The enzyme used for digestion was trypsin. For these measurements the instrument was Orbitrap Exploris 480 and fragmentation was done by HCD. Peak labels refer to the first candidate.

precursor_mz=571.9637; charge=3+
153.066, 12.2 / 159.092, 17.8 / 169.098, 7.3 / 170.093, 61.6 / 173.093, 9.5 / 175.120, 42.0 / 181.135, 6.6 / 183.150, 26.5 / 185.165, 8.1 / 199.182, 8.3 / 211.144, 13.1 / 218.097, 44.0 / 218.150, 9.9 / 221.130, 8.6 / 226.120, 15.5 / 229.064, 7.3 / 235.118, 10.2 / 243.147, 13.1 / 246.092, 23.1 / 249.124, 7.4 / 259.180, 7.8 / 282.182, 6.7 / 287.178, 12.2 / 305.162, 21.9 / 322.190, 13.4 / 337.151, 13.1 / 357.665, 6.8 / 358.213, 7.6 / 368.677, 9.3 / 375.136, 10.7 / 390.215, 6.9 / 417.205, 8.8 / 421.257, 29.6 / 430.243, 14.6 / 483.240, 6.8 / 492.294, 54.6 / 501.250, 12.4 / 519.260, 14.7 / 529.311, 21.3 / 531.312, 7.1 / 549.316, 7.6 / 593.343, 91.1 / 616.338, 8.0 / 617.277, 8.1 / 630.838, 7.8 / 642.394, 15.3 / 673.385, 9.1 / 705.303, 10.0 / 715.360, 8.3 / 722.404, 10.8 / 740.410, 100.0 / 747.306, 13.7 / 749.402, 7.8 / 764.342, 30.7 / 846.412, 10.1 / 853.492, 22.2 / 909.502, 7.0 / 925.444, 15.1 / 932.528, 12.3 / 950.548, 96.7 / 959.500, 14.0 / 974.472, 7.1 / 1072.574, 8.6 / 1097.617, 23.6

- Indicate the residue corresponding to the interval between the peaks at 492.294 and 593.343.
  Gap 101.049: threonine (T), residue mass 101.048.

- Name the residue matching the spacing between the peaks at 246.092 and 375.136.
  The match is glutamate (E): gap 129.044, residue mass 129.043.

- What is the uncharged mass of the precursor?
  It is 1712.869 Da, since (m/z − 1.00728) × 3 gives that value.

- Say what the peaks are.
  {"175.120": "y1 +R", "322.190": "y2 +F", "421.257": "y3 +V", "492.294": "y4 +A", "593.343": "y5 +T", "740.410": "y6 +F", "853.492": "y7 +L", "950.548": "y8 +P", "1097.617": "y9 +F", "549.316": "y9++", "246.092": "b2 +NM", "375.136": "b3 +E", "617.277": "b5 +NK", "764.342": "b6 +F", "974.472": "b8 +PL", "305.162": "y2-NH3", "722.404": "y6-H2O", "932.528": "y8-H2O", "229.064": "b2-NH3", "747.306": "b6-NH3", "218.097": "a2", "173.093": "internal-TA", "183.150": "internal-PL-CO", "211.144": "internal-PL", "221.130": "internal-FT-CO", "243.147": "internal-NK", "249.124": "internal-FT", "358.213": "internal-FPL", "390.215": "internal-NKF", "519.260": "internal-ENKF"}

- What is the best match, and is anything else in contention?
  #1 NMENKFPLFTAVFR 99%

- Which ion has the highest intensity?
  At m/z 740.410: y6, corresponding to the last 6 residues (FTAVFR), charge 1+.

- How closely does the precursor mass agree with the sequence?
  The calculated value is m/z 571.9642, and the resulting error is -0.9 ppm.

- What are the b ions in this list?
  b2, b3, b5, b6 and b8.